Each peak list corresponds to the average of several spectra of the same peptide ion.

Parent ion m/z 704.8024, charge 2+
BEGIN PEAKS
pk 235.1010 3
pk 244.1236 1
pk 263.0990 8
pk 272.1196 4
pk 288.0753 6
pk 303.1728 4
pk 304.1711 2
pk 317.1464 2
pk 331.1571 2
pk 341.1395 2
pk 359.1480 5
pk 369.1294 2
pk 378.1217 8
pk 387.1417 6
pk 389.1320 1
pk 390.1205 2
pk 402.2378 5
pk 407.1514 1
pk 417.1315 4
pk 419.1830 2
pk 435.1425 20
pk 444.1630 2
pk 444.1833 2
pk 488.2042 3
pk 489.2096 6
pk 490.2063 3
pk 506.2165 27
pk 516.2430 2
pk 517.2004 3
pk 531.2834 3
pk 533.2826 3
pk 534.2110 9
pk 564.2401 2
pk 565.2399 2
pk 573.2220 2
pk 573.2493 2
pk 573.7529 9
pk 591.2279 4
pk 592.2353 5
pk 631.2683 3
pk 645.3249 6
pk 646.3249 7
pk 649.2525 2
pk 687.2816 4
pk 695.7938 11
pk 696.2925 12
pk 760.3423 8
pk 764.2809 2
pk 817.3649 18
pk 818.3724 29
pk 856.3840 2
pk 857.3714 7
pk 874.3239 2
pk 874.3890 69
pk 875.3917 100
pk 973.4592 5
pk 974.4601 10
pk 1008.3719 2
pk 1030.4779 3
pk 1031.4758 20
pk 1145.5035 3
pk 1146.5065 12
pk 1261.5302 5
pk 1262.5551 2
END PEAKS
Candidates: {"FDDGVGGDN(deam)EVQR": "almost certain, 99%"}
Modifications: deamidation on N9; Calculated mass: 1407.5903 Da; Share of listed intensity explained: 64%; Bonds covered: 10 of 12; Residues whose order the peaks leave open: G7-D8, Q12-R13
Explained peaks:
BEGIN PEAKS
pk 235.1010 3 "a2"
pk 244.1236 1 "none"
pk 263.0990 8 "b2"
pk 272.1196 4 "int. DGV"
pk 288.0753 6 "none"
pk 303.1728 4 "y2"
pk 304.1711 2 "y2 13C"
pk 317.1464 2 "none"
pk 331.1571 2 "none"
pk 341.1395 2 "none"
pk 359.1480 5 "none"
pk 369.1294 2 "none"
pk 378.1217 8 "b3"
pk 387.1417 6 "none"
pk 389.1320 1 "none"
pk 390.1205 2 "none"
pk 402.2378 5 "y3"
pk 407.1514 1 "a4"
pk 417.1315 4 "b4-H2O"
pk 419.1830 2 "none"
pk 435.1425 20 "b4"
pk 444.1630 2 "none"
pk 444.1833 2 "none"
pk 488.2042 3 "none"
pk 489.2096 6 "none"
pk 490.2063 3 "none"
pk 506.2165 27 "a5"
pk 516.2430 2 "y10 2+"
pk 517.2004 3 "none"
pk 531.2834 3 "y4"
pk 533.2826 3 "none"
pk 534.2110 9 "b5"
pk 564.2401 2 "none"
pk 565.2399 2 "y11-NH3 2+"
pk 573.2220 2 "b6-H2O"
pk 573.2493 2 "none"
pk 573.7529 9 "y11 2+"
pk 591.2279 4 "b6"
pk 592.2353 5 "none"
pk 631.2683 3 "y12 2+"
pk 645.3249 6 "none"
pk 646.3249 7 "y5"
pk 649.2525 2 "none"
pk 687.2816 4 "none"
pk 695.7938 11 "parent-H2O 2+"
pk 696.2925 12 "parent-NH3 2+"
pk 760.3423 8 "none"
pk 764.2809 2 "none"
pk 817.3649 18 "none"
pk 818.3724 29 "y7"
pk 856.3840 2 "none"
pk 857.3714 7 "y8-H2O"
pk 874.3239 2 "none"
pk 874.3890 69 "none"
pk 875.3917 100 "y8"
pk 973.4592 5 "none"
pk 974.4601 10 "y9"
pk 1008.3719 2 "none"
pk 1030.4779 3 "none"
pk 1031.4758 20 "y10"
pk 1145.5035 3 "none"
pk 1146.5065 12 "y11"
pk 1261.5302 5 "y12"
pk 1262.5551 2 "none"
END PEAKS

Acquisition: Sample from Zea mays. Spectra were acquired by CID fragmentation.